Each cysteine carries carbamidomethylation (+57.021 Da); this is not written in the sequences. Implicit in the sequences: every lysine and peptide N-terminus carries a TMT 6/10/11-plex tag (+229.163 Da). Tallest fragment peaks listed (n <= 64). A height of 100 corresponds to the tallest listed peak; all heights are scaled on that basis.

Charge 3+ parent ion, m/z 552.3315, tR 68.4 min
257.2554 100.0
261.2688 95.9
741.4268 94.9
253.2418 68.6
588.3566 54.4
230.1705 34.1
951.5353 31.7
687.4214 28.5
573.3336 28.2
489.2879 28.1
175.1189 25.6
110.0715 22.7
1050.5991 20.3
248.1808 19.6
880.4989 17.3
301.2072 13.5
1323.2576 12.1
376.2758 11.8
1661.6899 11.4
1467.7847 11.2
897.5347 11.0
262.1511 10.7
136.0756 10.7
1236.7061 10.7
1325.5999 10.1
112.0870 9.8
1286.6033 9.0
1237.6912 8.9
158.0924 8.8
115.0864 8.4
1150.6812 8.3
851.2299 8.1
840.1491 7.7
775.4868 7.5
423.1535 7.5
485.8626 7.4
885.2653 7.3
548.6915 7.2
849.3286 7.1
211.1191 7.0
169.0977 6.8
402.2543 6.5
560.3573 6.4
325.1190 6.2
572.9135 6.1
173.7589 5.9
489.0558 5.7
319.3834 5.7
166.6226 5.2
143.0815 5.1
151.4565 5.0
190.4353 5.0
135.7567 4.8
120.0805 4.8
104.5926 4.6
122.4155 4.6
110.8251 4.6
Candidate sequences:
  ATSVVARPAPLTSR [0.99]
Calculated mass: 1653.9729 Da
Share of listed intensity explained: 44%
Residues the ladder does not order: P8-A9, P10-T12
Matched peaks: immonium R-NH3 = 112.0870 | y1-NH3 = 158.0924 | y1 = 175.1189 | intact tag = 230.1705 | y2 = 262.1511 | b1 = 301.2072 | b2 = 402.2543 | b3 = 489.2879 | a4 = 560.3573 | y5 = 573.3336 | b4 = 588.3566 | b5 = 687.4214 | y7 = 741.4268 | y8-NH3 = 880.4989 | y8 = 897.5347 | y9-NH3 = 951.5353 | y10-NH3 = 1050.5991 | y12-NH3 = 1236.7061

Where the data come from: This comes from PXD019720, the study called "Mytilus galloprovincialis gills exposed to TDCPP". Sample: Mytilus galloprovincialis. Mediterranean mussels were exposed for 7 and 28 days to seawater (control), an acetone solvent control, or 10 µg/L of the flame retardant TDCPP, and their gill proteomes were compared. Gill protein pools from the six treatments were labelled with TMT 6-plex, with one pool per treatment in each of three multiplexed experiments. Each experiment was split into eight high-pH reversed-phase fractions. Sample conditions: run type: fraction series; material: gills; mixed conditions: control, solvent control (acetone) and TDCPP 10 µg/L at 7 and 28 days; extract: high pH reversed-phase peptide fraction; fraction: fraction 8. Proteins were proteolysed with trypsin. For these measurements the instrument was LTQ Orbitrap Elite.